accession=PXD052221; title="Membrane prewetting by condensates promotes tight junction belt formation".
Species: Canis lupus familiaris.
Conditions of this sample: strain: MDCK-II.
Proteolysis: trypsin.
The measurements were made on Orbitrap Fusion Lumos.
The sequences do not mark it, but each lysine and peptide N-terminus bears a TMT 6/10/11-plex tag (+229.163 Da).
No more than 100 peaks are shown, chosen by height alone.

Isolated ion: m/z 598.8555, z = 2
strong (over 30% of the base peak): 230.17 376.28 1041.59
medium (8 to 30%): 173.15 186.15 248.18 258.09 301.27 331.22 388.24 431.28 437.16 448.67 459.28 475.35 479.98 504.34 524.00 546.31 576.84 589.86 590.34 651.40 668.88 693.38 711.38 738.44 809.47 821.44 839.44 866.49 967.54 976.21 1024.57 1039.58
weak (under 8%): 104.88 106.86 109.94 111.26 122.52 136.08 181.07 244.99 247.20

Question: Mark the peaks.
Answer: 230.17 intact tag, 331.22 b1+, 376.28 y1+, 388.24 b2+, 431.28 a3+, 459.28 b3+, 504.34 y2+, 546.31 b4+, 590.34 p-NH3++, 651.40 y3+, 693.38 b5+, 738.44 y4+, 809.47 y5+, 821.44 b6+, 866.49 y6+

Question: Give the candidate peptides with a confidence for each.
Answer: TGASFQK
Probability: 0.99

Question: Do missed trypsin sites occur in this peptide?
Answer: None present.

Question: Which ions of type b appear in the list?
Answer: b1, b2, b3, b4, b5 and b6.

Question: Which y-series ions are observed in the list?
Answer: y1, y2, y3, y4, y5 and y6.

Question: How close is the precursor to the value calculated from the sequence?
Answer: The calculated value is m/z 598.8556, and the resulting error is -0.2 ppm.